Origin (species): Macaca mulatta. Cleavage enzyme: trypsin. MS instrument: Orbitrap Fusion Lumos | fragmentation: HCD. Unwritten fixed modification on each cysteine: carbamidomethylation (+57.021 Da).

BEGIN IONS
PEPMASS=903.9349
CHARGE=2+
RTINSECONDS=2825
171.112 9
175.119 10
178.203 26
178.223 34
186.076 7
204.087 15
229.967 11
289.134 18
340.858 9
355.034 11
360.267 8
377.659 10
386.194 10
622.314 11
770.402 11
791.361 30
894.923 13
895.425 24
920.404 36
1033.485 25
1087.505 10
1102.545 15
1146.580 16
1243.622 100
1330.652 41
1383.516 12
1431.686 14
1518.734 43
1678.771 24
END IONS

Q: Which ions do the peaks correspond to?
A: y10 1243.622, y13 1518.734, y11 1330.652, y7 920.404, y6 791.361, y8 1033.485, prec-17^2 895.425, y14 1678.771, b2 289.134, y9 1146.580, prec-18^2 894.923, y10^2 622.314, y1 175.119

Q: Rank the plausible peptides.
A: KCSTSPLLEACTFHR (0.99)

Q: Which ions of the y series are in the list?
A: y1, y6, y7, y8, y9, y10, y11, y13 and y14.